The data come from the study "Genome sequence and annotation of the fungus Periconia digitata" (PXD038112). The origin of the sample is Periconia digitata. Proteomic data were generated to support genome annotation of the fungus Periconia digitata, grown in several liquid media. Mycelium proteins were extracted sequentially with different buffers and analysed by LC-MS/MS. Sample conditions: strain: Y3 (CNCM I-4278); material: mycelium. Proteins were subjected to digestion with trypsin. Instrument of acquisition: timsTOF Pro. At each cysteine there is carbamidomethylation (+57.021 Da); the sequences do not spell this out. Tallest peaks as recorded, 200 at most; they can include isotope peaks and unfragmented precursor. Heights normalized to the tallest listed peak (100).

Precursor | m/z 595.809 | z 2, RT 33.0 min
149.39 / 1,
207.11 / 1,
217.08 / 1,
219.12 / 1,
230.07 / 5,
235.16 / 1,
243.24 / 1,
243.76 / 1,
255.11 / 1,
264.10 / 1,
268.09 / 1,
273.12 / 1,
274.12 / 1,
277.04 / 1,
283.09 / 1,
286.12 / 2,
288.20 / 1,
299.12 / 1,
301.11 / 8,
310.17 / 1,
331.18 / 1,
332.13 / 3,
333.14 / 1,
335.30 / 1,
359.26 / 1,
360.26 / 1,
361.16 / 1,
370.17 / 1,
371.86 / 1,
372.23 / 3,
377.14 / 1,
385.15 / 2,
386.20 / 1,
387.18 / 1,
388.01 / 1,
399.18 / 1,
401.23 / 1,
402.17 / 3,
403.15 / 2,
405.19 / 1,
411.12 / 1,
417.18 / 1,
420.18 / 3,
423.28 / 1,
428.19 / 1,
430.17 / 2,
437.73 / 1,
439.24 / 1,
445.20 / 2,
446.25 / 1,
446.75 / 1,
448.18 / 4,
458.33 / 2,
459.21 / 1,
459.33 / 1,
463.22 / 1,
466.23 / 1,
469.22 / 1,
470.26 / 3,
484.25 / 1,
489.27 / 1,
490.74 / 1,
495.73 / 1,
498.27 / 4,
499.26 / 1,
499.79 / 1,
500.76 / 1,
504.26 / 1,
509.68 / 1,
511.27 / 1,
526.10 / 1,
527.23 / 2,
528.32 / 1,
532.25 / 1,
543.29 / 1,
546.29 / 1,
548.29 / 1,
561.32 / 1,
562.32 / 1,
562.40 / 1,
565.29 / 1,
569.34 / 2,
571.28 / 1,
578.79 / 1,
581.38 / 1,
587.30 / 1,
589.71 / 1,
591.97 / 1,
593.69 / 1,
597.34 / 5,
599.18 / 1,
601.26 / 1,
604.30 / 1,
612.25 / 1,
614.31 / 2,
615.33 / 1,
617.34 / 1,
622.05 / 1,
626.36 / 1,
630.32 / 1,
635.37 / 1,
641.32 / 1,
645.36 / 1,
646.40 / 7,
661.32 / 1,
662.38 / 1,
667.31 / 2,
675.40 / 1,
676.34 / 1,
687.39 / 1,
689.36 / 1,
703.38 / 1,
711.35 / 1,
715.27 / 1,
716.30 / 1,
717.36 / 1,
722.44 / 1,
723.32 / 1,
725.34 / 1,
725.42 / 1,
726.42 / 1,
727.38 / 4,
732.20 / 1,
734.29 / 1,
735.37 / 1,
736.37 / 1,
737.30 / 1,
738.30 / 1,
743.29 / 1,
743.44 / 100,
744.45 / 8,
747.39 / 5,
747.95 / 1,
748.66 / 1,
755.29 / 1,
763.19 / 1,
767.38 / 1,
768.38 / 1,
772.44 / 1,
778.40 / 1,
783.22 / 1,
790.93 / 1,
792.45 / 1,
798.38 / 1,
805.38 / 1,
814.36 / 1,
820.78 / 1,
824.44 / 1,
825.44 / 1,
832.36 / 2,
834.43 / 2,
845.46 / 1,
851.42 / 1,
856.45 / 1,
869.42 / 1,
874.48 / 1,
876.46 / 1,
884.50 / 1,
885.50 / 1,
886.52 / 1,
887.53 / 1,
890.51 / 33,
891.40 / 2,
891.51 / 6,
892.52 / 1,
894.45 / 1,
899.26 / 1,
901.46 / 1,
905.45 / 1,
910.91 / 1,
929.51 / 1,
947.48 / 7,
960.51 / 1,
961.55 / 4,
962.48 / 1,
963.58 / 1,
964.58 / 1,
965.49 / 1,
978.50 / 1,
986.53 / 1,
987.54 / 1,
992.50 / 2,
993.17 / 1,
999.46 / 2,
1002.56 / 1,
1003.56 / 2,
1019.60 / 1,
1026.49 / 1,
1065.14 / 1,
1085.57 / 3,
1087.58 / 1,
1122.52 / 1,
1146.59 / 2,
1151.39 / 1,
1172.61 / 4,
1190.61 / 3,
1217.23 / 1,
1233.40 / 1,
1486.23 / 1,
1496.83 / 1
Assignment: DGGAFPGMVIVK
Certainty: 0.99
Monoisotopic mass: 1189.6165 Da
Matched intensity: 57%
Bond coverage: 6 of 11
Protein match: CENP-V/GFA domain-containing protein (PDIGIT_LOCUS3315, A0A9W4XRN7)
Position in protein: 85-96
Measured neutral mass: 1189.603 Da
Residues the ladder does not order: D1-G3, G7-M8, I10-K12
Fragment ions:
359.26 → y3
458.33 → y4
646.40 → y6
743.44 → y7
372.23 → y7²⁺
890.51 → y8
961.55 → y9
301.11 → b4
448.18 → b5
832.36 → b9
430.17 → b5-H2O
527.23 → b6-H2O
814.36 → b9-H2O
1026.49 → b11-H2O
273.12 → a4
420.18 → a5
587.30 → prec-NH3²⁺
1190.61 → prec
286.12 → int PGM
597.34 → int PGMVIV
360.26 → y3 13C
459.33 → y4 13C
744.45 → y7 13C
891.51 → y8 13C
892.52 → y8 13C2